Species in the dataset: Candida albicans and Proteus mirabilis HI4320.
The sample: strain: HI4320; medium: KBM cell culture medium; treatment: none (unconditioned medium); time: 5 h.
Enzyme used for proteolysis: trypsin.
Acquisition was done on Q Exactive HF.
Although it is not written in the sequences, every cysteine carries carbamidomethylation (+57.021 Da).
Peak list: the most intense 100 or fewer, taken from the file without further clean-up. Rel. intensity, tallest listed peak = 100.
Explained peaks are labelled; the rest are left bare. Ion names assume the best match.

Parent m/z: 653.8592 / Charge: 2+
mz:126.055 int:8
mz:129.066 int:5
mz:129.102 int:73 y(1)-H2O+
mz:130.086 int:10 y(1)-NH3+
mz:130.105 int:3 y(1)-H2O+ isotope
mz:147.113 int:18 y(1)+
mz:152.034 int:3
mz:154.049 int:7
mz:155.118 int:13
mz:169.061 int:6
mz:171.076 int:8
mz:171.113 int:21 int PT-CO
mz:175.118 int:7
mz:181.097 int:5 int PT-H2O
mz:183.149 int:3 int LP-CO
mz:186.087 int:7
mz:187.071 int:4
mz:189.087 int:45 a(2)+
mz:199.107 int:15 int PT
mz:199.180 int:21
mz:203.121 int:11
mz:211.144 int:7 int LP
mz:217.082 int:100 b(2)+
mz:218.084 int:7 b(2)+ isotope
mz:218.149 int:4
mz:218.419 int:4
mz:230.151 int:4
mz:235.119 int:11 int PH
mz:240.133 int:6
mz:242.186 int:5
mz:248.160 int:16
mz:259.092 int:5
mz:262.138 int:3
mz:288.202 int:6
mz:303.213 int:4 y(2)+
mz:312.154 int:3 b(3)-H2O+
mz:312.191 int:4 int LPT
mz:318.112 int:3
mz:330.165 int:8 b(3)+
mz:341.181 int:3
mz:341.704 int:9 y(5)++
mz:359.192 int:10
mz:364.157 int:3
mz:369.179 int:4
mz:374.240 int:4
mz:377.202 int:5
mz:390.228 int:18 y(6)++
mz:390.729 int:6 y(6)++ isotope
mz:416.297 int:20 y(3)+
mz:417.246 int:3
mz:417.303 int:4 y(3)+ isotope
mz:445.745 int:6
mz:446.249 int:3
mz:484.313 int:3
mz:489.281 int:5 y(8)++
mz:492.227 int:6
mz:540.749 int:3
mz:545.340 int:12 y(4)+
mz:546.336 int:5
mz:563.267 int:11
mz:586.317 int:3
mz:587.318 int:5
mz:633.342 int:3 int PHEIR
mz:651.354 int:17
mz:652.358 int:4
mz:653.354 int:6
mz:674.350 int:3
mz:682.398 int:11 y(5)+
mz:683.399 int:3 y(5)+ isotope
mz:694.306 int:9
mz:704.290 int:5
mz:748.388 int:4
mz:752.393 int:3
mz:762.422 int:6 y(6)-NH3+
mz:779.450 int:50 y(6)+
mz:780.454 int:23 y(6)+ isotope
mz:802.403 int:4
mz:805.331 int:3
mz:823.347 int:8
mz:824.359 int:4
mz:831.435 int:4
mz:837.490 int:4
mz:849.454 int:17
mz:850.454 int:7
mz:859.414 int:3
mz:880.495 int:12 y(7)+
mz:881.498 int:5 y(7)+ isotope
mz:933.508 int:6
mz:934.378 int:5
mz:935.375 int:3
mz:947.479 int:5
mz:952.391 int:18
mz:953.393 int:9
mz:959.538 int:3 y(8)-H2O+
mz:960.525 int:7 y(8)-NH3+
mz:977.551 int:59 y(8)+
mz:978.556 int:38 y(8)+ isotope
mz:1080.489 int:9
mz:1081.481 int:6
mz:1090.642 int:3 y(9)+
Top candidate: SELPTPHEIRK (prob. 0.99)
PTMs: none | Theoretical neutral mass: 1305.7041 Da | Precursor error: -0.2 ppm | Matched intensity: 61% | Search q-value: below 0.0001 | Protein: ATP-dependent Clp protease ATP-binding subunit ClpX (clpX, B4EU54) | Protein positions: 62-72 | Neutral mass: 1305.704 Da
Looks chimeric with: ILKEEMADETK, charge 2, m/z 653.83; its peaks: y(2)+ = 248.160 | y(3)+ = 377.202 | b(4)+ = 484.313 | y(4)+ = 492.227 | y(5)+ = 563.267 | y(6)+ = 694.306 | y(7)+ = 823.347 | y(8)+ = 952.391 | y(9)+ = 1080.489